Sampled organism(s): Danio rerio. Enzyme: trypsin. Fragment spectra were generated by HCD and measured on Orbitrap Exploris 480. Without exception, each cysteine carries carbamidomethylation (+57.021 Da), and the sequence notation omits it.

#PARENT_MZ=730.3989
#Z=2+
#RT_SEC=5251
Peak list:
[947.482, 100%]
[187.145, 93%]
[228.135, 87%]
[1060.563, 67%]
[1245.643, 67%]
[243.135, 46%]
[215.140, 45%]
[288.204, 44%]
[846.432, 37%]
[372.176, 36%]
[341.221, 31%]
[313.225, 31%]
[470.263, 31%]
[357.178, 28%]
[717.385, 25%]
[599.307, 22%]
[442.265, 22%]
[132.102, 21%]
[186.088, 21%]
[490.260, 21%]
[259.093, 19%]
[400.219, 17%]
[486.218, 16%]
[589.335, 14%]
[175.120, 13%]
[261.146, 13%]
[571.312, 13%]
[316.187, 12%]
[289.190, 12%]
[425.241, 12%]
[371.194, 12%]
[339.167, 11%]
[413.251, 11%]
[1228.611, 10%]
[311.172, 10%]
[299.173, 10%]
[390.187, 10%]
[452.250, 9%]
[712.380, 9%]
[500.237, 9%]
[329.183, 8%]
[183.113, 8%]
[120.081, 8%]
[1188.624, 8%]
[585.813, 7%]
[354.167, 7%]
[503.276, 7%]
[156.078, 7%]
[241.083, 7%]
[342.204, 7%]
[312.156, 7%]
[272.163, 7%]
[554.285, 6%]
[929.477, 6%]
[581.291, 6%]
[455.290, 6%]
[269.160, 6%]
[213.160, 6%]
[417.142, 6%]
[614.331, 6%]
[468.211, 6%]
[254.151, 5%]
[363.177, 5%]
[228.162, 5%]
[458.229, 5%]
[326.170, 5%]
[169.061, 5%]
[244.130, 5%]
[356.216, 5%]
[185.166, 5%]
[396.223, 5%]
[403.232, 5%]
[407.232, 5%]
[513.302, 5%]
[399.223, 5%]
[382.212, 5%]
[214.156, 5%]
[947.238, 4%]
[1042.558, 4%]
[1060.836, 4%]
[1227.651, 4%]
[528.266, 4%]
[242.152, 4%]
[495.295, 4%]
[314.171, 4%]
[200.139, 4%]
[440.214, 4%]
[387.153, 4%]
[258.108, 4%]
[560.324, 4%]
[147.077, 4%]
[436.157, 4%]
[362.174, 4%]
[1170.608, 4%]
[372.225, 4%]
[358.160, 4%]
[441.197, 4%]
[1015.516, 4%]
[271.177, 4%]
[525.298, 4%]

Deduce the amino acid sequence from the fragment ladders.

Precursor m/z 730.3989, charge 2+, neutral mass 1458.783 Da.

The y series is read from the C-terminus and starts from water plus a proton (19.018):
y1 175.120: +156.102 = R
y2 288.204: +113.084 = L/I
y3 403.232: +115.028 = D
y4 490.260: +87.028 = S
y5 589.335: +99.075 = V
y6 717.385: +128.050 = Q
y7 846.432: +129.047 = E
y8 947.482: +101.050 = T
y9 1060.563: +113.081 = L/I
y10 1188.624: +128.061 = Q
y11 1245.643: +57.019 = G
Whole peptide (MH+) minus the last y ion: 214.15 = a gap, perhaps L/I + T

The b ions, taken from the N-terminus, build up from a proton (1.007):
b2 215.140: +214.133 = a gap, perhaps L/I + T
b3 272.163: +57.023 = G
b4 400.219: +128.056 = Q
b5 513.302: +113.083 = L/I

These steps get as far as <gap 214.133>GQLTEQVSDLR, leaving the gaps open. L stands for leucine or isoleucine, which have the same mass.

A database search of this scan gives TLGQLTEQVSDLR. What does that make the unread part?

TL accounts for the 214.133 gap (calc. 214.132).
The peptide's calculated mass is 1458.768 Da.

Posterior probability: 90%
Peak assignments: 175.120 is y1 | 186.088 is int(GQ) | 187.145 is a2 | 200.139 is int(QV-CO) | 214.156 is int(QL-CO) | 215.140 is b2 | 228.135 is int(QV) | 242.152 is int(QL) | 254.151 is b3-H2O | 258.108 is int(EQ) | 271.177 is y2-NH3 | 272.163 is b3 | 288.204 is y2 | 299.173 is int(LGQ) | 339.167 is int(EQV-H2O) | 357.178 is int(EQV) | 372.225 is a4 | 382.212 is b4-H2O | 400.219 is b4 | 403.232 is y3 | 458.229 is int(TEQV) | 490.260 is y4 | 495.295 is b5-H2O | 513.302 is b5 | 585.813 is y10-H2O²⁺ | 589.335 is y5 | 717.385 is y6 | 846.432 is y7 | 929.477 is y8-H2O | 947.482 is y8 | 1042.558 is y9-H2O | 1060.563 is y9 | 1170.608 is y10-H2O | 1188.624 is y10 | 1228.611 is y11-NH3 | 1245.643 is y11